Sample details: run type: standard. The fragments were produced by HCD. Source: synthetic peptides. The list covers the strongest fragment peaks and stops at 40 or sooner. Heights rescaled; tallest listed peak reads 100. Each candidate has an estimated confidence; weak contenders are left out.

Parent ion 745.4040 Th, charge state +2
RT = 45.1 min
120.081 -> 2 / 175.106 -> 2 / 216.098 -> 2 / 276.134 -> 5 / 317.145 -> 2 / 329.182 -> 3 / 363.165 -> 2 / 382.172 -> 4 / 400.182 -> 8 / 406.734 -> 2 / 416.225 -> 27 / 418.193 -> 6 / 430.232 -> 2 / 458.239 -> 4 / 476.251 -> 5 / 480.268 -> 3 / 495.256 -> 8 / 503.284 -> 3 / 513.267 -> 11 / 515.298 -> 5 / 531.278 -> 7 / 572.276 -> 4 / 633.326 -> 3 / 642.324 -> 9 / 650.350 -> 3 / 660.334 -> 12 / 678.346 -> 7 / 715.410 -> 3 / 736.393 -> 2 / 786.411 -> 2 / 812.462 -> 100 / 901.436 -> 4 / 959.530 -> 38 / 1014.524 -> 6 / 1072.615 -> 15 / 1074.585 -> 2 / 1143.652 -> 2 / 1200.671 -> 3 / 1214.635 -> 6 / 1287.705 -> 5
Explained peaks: 120.081 imm(F), 175.106 a2+, 216.098 SGA internal, 317.145 TSGA internal, 329.182 SGAL internal, 400.182 b5-H2O+, 406.734 y8++, 416.225 y4+, 418.193 b5+, 480.268 y9++, 503.284 a6+, 513.267 b6-H2O+, 515.298 y5+, 531.278 b6+, 650.350 a7+, 660.334 b7-H2O+, 678.346 b7+, 715.410 y7+, 736.393 precursor-H2O++, 812.462 y8+, 959.530 y9+, 1072.615 y10+, 1074.585 b11+, 1143.652 y11+, 1200.671 y12+, 1287.705 y13+
Proposed peptides: {"TTSGALFPSLVPGSR": "99%"}
Modified residues: none
Chemical formula: C66H108N18O21
Bond coverage: 9 of 14
Stretches of unproven order: S9-L10, P12-R15